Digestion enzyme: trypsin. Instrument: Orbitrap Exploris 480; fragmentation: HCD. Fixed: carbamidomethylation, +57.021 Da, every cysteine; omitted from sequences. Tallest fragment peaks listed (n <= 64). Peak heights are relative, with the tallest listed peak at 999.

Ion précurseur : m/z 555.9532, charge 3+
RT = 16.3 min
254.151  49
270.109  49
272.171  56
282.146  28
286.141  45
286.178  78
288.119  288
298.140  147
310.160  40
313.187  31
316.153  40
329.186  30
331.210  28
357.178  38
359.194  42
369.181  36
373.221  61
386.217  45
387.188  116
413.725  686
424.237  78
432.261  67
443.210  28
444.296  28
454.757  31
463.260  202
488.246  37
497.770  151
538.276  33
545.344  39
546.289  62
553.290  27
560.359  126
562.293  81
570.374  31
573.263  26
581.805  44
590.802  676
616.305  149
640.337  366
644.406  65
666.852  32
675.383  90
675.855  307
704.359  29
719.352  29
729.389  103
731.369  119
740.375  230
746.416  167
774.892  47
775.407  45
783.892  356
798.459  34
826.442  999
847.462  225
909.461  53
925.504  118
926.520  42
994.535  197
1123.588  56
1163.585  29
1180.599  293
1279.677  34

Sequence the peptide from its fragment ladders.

The precursor at m/z 555.9532, charge 3+, has a neutral mass of 1664.838 Da.

Starting from water plus a proton (19.018), the y series reads from the C-terminus:
y 331.210: +312.192 = a gap consistent with R + R
y 432.261: +101.051 = T
y 560.359: +128.098 = K
y 675.383: +115.024 = D
y 746.416: +71.033 = A
y 847.462: +101.046 = T
y 994.535: +147.073 = F
y 1123.588: +129.053 = E
y 1180.599: +57.011 = G
y 1279.677: +99.078 = V
Intact peptide (MH+) less the final y ion: 386.17 = a gap, left open

b-ion series, N-terminus onward, starting at 1.007 (a proton):
b 316.153: +315.146 = a gap, left open
b 387.188: +71.035 = A

Result: <gap 315.146>AVGEFTADKT<gap 312.192>, incomplete where a mass is shown.

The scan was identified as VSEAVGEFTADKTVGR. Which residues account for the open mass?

315.146: VSE, 315.143 by calculation
312.192: VGR, 312.191 by calculation
Total: 1664.837 Da calculated, 1664.838 Da from the precursor.

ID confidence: confident
Fragment ions:
270.109 int(SEA-H2O)
272.171 y5-NH3++
286.141 int(VGE)
288.119 int(SEA)
298.140 b3-H2O
316.153 b3
329.186 y6-H2O++
331.210 y3
357.178 int(EAVG)
359.194 a4
369.181 b4-H2O
387.188 b4
424.237 y8++
432.261 y4
497.770 y9++
553.290 y10-H2O++
560.359 y5
562.293 y10++
581.805 y11-H2O++
590.802 y11++
640.337 y12++
666.852 y13-H2O++
675.383 y6
675.855 y13++
729.389 y7-NH3
731.369 y14-H2O++
740.375 y14++
746.416 y7
774.892 y15-H2O++
783.892 y15++
847.462 y8
994.535 y9
1123.588 y10
1163.585 y11-NH3
1180.599 y11
1279.677 y12
Likely co-fragmented peptide: SVVPLQDTPR, charge 2, m/z 556.31; its peaks: b3 286.178, y3 373.221, y4 488.246, y5 616.305, y7 826.442